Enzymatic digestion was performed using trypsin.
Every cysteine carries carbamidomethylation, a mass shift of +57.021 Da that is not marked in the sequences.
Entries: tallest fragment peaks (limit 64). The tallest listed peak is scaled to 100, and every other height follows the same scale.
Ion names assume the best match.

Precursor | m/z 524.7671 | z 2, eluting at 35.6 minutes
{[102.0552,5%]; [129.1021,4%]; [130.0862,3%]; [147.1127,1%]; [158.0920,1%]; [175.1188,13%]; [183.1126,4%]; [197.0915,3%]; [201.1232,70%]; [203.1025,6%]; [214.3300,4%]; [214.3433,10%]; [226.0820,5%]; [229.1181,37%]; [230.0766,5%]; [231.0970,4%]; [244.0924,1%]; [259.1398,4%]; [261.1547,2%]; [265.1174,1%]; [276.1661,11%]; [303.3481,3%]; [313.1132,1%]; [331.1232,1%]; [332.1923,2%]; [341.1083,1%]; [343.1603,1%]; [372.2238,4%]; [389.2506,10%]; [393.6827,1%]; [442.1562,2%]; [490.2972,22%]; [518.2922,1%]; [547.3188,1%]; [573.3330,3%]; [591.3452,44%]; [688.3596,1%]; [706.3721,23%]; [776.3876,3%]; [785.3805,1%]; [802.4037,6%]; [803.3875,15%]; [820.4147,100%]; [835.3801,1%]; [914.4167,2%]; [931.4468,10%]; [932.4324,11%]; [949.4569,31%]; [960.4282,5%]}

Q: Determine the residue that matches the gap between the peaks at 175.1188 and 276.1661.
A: The residue matching the gap of 101.0473 is threonine (T), residue mass 101.0477.

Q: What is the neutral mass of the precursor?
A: The neutral mass is 1047.520 Da, from (m/z − 1.00728) × 2.

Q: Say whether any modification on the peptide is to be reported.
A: No.

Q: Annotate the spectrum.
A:
  820.4147 y7
  201.1232 a2
  591.3452 y5
  229.1181 b2
  949.4569 y8
  706.3721 y6
  490.2972 y4
  803.3875 y7-NH3
  175.1188 y1
  932.4324 y8-NH3
  276.1661 y2
  931.4468 y8-H2O
  389.2506 y3
  203.1025 TT internal
  802.4037 y7-H2O
  102.0552 immonium E
  226.0820 EN-H2O internal
  230.0766 ND internal
  372.2238 y3-NH3
  259.1398 y2-NH3
  573.3330 y5-H2O
  343.1603 b3
  244.0924 EN internal
  688.3596 y6-H2O
  331.1232 NDT internal
  313.1132 NDT-H2O internal
  158.0920 y1-NH3

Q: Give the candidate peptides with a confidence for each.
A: VENDTTLTR
Certainty: 99%

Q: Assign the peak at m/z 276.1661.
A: That's y2 at m/z 276.1661, in other words the last 2 residues (TR), charge 1+.

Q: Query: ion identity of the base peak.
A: What appears at m/z 820.4147 is y7, namely the last 7 residues (NDTTLTR), charge 1+.